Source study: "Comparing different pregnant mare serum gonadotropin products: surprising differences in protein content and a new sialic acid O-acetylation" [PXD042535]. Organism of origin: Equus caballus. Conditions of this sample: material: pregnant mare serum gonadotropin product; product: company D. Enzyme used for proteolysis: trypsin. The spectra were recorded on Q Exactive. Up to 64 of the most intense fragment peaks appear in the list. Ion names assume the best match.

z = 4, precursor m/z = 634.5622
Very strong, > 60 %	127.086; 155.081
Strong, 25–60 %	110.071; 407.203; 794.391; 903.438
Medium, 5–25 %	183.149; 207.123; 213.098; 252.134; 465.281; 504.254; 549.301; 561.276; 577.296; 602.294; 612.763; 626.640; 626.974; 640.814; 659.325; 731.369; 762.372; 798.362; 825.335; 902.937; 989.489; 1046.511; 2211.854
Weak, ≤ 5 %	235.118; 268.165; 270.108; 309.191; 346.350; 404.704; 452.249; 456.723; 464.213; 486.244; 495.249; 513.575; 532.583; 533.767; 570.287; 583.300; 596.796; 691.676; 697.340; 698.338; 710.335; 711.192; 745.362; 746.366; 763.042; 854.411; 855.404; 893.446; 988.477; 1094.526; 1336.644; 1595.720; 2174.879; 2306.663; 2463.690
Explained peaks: 213.098: y2, 407.203: y4, 504.254: y5, 561.276: y6, 698.338: y7, 989.489: y10, 495.249: y10++, 1046.511: y11, 640.814: y13++, 854.411: y17++, 902.937: y18++, 602.294: y18+++, 794.391: y24+++, 155.081: b2, 252.134: b3, 464.213: b5, 731.369: b8, 745.362: b15++, 127.086: a2, 207.123: internal PH-CO, 235.118: internal PH, 268.165: internal GPL, 270.108: internal PDG, 486.244: internal PHGPP, 577.296: internal PPDGPL, 583.300: internal PHGPPP, 110.071: Imm-H, 903.438: y18++ M+1
Proposed peptides:
* GPPPDGPLPLGPC[Carbamidomethyl]PHGPPPHGPPPHG (prob. 0.99)
Modifications: carbamidomethylation on C13
Precursor error: -3.2 ppm
Intensity explained: 73%
Bond coverage: 13 of 25
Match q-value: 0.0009
Order not fixed by the main ion series: G1-P2, P4-D5, G6-L8, L10-C13, P14-H15, H25-G26